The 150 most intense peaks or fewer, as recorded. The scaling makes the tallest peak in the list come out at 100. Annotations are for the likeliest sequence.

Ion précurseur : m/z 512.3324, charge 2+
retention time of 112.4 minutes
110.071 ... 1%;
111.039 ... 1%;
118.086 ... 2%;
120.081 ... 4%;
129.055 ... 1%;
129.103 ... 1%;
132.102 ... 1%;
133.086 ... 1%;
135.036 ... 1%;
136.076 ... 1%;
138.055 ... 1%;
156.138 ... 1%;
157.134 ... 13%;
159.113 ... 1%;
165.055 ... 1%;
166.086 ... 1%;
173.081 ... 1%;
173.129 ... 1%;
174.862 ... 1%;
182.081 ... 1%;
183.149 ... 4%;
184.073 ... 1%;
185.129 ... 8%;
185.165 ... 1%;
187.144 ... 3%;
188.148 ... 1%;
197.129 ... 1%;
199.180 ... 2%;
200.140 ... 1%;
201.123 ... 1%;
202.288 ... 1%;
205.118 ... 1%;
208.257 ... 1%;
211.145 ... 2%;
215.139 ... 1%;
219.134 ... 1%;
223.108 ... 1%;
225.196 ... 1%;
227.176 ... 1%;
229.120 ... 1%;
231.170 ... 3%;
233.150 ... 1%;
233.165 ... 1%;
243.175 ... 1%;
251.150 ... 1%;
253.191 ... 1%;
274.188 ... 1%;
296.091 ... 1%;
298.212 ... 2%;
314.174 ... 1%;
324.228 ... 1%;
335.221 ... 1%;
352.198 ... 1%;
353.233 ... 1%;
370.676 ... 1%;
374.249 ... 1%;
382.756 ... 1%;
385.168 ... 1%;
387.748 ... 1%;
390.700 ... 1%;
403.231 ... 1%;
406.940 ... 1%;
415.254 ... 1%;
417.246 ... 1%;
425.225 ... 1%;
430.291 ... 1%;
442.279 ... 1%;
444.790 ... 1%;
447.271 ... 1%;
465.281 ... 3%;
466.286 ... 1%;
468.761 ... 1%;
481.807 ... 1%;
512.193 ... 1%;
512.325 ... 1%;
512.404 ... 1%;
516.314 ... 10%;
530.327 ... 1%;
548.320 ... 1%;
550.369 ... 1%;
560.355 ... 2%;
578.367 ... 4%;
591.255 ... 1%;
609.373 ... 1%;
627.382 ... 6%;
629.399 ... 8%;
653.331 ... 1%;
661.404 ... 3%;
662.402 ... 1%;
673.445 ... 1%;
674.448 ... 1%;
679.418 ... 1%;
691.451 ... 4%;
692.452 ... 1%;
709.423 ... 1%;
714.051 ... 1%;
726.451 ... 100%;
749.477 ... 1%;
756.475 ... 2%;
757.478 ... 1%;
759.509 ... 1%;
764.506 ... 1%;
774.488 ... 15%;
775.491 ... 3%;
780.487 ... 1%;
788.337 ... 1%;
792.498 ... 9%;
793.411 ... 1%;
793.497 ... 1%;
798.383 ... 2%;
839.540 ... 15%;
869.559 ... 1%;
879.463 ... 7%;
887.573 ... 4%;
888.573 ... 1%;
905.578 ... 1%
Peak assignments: 118.086 [y1], 274.188 [y2], 403.231 [y3], 516.314 [y4], 629.399 [y5], 726.451 [y6], 839.540 [y7], 185.129 [b2], 298.212 [b3], 709.423 [y6-NH3], 444.790 [b8-H2O^2], 157.134 [a2], 183.149 [int. LP-CO], 199.180 [int. LL-CO], 211.145 [int. LP], 227.176 [int. LL], 324.228 [int. LLP], 609.373 [int. PLLER]
Peptide: ALLPLLERV
Estimated confidence: very strong
Alternatives: none
Mods: none
Precursor error: +1.4 ppm
Intensity explained: 58%
Bond coverage: 7 of 8
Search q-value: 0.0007
Source protein: Neurobeachin-like protein 2 (NBEAL2, Q6ZNJ1)
Position in protein: 894-902
Species: Homo sapiens
Order taken from the database: A1-L2

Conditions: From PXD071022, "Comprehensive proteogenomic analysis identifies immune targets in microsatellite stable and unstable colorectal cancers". This sample is of Homo sapiens origin. Conditions of this sample: material: primary tumor tissue (colon); clinical group: colorectal adenocarcinoma; extract: HLA class I peptides (W6/32 immunoprecipitation). Prep note: protease digestion skipped. The data come from Orbitrap Ascend.